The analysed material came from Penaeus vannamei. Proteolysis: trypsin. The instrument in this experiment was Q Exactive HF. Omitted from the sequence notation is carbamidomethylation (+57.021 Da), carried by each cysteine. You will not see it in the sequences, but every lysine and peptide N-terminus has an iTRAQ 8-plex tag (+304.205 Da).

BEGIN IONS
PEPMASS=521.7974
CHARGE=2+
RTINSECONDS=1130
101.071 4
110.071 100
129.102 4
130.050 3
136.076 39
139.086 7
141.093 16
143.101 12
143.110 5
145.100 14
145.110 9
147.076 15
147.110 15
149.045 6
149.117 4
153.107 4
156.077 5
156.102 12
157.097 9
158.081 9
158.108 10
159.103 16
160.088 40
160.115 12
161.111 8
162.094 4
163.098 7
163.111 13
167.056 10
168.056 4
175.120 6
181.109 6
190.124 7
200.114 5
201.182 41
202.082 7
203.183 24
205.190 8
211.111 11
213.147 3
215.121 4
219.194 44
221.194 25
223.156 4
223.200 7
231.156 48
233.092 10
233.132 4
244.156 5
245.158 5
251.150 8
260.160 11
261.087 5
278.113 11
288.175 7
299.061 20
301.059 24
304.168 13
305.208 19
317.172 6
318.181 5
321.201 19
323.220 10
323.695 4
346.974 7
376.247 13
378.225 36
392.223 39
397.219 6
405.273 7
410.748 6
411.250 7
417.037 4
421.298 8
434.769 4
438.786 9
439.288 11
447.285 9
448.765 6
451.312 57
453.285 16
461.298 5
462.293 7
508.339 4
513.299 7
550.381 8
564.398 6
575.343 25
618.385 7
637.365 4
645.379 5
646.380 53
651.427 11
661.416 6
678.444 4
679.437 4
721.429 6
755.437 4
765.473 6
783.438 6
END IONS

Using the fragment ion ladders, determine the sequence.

A neutral mass of 1041.580 Da follows from the precursor at m/z 521.7974 with charge 2+.

The y series is read from the C-terminus and starts from water plus a proton (19.018):
y1 147.076: +128.058 = Q
y2 260.160: +113.084 = L/I
y3 397.219: +137.059 = H
Remainder from the last y ion to MH+: 645.37 = residues not identified by this step

b series from the N-terminal end, starting value H+ (1.007):
b1 376.247: +375.240 = A with the terminal +304.21
b2 447.285: +71.038 = A
b3 575.343: +128.058 = Q
b4 646.380: +71.037 = A
b5 783.438: +137.058 = H
From the last b ion up to MH+ less water: 241.14 = perhaps L/I + Q (order unknown)

Calculated mass 1041.587 Da; matched peptide AAQAHLQ. These steps cannot tell L from I.

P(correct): 98%
Peak assignments: 147.08 is y1 +Q | 260.16 is y2 +L | 397.22 is y3 +H | 376.25 is b1 +A | 447.29 is b2 +A | 575.34 is b3 +Q | 646.38 is b4 +A | 783.44 is b5 +H | 392.22 is b5^2 | 448.77 is b6^2 +L | 130.05 is y1-NH3 | 618.39 is a4 | 101.07 is imm. Q | 110.07 is imm. H